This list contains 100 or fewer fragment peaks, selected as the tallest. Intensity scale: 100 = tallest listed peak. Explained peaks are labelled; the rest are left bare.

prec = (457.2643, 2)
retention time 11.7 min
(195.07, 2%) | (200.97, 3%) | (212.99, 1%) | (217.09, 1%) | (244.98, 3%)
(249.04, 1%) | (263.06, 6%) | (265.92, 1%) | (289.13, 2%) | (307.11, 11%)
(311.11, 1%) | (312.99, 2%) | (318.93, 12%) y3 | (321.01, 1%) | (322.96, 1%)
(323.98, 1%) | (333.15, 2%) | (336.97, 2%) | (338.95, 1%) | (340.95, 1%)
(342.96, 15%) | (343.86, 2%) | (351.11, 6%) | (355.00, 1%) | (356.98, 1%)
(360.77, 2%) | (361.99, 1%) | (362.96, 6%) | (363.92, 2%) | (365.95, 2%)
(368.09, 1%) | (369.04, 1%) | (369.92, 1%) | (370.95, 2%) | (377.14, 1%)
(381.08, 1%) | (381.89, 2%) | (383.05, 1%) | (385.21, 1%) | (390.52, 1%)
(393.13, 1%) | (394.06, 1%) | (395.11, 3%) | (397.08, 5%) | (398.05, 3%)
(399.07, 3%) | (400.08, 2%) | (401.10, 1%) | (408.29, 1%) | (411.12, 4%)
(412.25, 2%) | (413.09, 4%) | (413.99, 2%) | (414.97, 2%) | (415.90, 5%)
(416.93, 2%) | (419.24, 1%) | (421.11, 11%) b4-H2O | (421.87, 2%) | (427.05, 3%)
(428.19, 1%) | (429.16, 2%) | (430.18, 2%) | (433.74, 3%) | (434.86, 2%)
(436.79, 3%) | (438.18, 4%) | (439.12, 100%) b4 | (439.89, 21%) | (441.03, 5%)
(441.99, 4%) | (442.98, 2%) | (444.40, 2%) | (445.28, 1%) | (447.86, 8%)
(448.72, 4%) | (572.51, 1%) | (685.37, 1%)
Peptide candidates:
1) VIEPRSGR (75%)
Measured neutral mass: 912.514 Da

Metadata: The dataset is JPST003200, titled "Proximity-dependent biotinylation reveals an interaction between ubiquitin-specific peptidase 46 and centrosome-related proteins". Origin (species): Mus musculus. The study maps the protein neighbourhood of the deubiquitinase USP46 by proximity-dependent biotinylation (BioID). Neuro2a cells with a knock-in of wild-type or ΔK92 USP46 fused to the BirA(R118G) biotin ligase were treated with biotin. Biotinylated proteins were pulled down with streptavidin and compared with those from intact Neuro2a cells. The sample: strain: Neuro2a; material: cells; treatment: biotin; extract: streptavidin pull-down, SDS-PAGE gel slice, in-gel trypsin digest; method: nanoLC C18, LTQ-Orbitrap Velos Pro, data-dependent CID. The digestion used trypsin. Fragment masses are of low resolution, good to about 0.5 m/z.